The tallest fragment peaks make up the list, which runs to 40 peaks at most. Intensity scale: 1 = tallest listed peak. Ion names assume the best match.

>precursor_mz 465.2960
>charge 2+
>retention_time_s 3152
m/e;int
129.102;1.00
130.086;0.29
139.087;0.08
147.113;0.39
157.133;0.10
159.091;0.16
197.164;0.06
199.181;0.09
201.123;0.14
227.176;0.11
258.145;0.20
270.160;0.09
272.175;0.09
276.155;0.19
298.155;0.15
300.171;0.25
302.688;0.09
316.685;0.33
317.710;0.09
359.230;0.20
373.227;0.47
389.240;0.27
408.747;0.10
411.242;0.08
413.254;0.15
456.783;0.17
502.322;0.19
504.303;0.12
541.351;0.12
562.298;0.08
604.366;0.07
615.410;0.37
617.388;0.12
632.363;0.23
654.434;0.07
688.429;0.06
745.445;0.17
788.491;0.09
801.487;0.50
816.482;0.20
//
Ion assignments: y1 (147.113); y2 (276.155); y3 (389.240); y4 (502.322); y5 (615.410); y6 (801.487); b4 (541.351); b5 (654.434); y1-H2O (129.102); y1-NH3 (130.086); y2-H2O (258.145); b2-NH3 (298.155); b3-NH3 (411.242); p-NH3(2+) (456.783); int LI-CO (199.181); int LI (227.176); int WL-CO (272.175); int WL (300.171); int WLI (413.254); imm W (159.091)
Hits: {"KWLILEK": "99%"}
Modifications: none | Precursor mass error: +3.1 ppm | Explained intensity: 63% | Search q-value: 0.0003 | Neutral mass: 928.577 Da | Cleavage: one end was not made by the enzyme

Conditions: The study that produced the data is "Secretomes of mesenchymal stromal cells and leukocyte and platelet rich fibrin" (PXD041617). organism=Homo sapiens. Conditions of this sample: material: L-PRF conditioned medium; extract: conditioned medium, 3 kDa ultrafiltration. Digested with trypsin. The instrument was LTQ Orbitrap Elite, and the fragmentation method was HCD.